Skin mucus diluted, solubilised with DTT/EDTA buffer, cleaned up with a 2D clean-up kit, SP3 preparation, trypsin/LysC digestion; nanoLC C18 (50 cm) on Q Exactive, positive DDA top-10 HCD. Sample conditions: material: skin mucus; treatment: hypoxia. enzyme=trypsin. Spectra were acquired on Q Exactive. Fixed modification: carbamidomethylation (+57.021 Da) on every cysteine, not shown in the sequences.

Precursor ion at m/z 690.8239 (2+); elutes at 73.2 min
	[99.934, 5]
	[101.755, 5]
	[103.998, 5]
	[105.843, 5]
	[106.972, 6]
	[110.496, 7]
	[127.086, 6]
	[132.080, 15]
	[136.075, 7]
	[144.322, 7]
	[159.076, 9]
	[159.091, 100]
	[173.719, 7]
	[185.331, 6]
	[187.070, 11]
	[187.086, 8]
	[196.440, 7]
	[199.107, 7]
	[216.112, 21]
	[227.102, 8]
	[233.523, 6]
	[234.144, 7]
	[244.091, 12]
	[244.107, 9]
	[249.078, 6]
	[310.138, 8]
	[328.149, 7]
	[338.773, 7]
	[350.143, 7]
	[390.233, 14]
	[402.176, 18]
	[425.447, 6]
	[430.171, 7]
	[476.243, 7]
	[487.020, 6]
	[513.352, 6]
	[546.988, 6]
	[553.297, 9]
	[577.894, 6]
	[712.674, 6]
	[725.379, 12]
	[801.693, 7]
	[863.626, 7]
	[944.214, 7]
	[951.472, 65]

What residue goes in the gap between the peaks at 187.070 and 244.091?
The two peaks differ by 57.021; this matches glycine (G), residue mass 57.021.

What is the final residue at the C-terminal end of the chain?
Lysine [K].

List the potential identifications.
DAGWPETAYGVSK - firm, 99%

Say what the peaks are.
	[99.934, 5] ?
	[101.755, 5] ?
	[103.998, 5] ?
	[105.843, 5] ?
	[106.972, 6] ?
	[110.496, 7] ?
	[127.086, 6] ?
	[132.080, 15] ?
	[136.075, 7] Y immonium
	[144.322, 7] ?
	[159.076, 9] a2+
	[159.091, 100] W immonium
	[173.719, 7] ?
	[185.331, 6] ?
	[187.070, 11] b2+
	[187.086, 8] ?
	[196.440, 7] ?
	[199.107, 7] internal PE-CO
	[216.112, 21] internal GW-CO
	[227.102, 8] internal PE
	[233.523, 6] ?
	[234.144, 7] y2+
	[244.091, 12] b3+
	[244.107, 9] internal GW
	[249.078, 6] ?
	[310.138, 8] internal PET-H2O
	[328.149, 7] internal PET
	[338.773, 7] ?
	[350.143, 7] ?
	[390.233, 14] y4+
	[402.176, 18] a4+
	[425.447, 6] ?
	[430.171, 7] b4+
	[476.243, 7] y9++
	[487.020, 6] ?
	[513.352, 6] ?
	[546.988, 6] ?
	[553.297, 9] y5+
	[577.894, 6] ?
	[712.674, 6] ?
	[725.379, 12] y7+
	[801.693, 7] ?
	[863.626, 7] ?
	[944.214, 7] ?
	[951.472, 65] y9+

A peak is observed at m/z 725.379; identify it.
mz=725.379; ion=y7+; description=the last 7 residues (TAYGVSK), charge 1+

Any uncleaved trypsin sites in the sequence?
No, none.